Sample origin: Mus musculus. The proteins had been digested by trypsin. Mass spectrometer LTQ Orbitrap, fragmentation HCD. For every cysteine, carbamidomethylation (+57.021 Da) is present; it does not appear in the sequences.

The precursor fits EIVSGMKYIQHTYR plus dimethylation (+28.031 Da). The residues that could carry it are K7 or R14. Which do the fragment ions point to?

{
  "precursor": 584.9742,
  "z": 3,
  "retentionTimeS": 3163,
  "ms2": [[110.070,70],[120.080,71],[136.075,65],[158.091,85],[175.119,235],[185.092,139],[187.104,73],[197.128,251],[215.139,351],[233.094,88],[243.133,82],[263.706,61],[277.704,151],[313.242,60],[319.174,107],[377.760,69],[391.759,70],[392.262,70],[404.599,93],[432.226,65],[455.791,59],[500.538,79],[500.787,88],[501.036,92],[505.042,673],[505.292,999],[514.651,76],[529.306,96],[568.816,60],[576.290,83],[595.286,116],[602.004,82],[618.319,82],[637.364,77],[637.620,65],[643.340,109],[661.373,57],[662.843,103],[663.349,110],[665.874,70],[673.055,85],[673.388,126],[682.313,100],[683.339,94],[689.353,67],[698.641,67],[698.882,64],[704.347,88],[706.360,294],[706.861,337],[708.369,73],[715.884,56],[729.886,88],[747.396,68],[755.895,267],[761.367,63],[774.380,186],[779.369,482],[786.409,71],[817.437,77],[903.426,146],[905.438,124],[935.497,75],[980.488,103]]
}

The modified residue is K7: EIVSGMK(me2)YIQHTYR. Compatible with y1 at 175.119, y5 at 704.347 and y7 at 980.488: K7. Not compatible: R14.

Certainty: high
Peak assignments:
ion	m/z
imm. H	110.07
imm. Y	136.08
y1-NH3	158.09
y1	175.12
a2	215.14
b2	243.13
int(SGMK(me2))	432.23
y8^2	568.82
y4	576.29
y10^2	662.84
y10^2 iso1	663.35
y5	704.35
y11^2	706.36
y11^2 iso1	706.86
b12^2	708.37
y12^2	755.90
y6	817.44
y7	980.49